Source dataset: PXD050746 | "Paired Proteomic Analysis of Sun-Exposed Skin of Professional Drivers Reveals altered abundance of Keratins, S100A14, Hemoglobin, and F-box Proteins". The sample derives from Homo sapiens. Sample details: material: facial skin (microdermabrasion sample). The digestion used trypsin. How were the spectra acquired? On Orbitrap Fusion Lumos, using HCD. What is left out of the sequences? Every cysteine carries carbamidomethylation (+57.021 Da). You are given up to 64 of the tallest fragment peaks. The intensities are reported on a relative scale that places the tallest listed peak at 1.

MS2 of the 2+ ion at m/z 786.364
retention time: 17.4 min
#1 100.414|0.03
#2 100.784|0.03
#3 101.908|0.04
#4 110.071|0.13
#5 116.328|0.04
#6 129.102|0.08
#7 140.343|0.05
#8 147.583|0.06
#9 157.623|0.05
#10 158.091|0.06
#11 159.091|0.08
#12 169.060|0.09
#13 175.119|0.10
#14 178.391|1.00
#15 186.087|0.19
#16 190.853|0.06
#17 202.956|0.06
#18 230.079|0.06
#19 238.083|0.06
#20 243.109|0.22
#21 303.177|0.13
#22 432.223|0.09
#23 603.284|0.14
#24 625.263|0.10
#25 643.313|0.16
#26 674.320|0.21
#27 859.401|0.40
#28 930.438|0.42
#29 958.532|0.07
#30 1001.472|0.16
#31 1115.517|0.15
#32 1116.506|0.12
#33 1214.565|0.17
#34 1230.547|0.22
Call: GQGVDNAAGQAGNEAGR
Posterior probability: 0.99
Mods: none | Formula: C60H98N24O26 | Share of listed intensity explained: 54% | Protein match: Suprabasin (SBSN, Q6UWP8) | Termini: one end was not made by the enzyme
Fragment assignments: 158.091 -> a2, 169.060 -> b2-NH3, 175.119 -> y1, 186.087 -> b2, 230.079 -> int DN, 243.109 -> b3, 303.177 -> y3, 432.223 -> y4, 603.284 -> y6, 625.263 -> b7-NH3, 674.320 -> y7, 859.401 -> y9, 930.438 -> y10, 1001.472 -> y11, 1115.517 -> y12, 1230.547 -> y13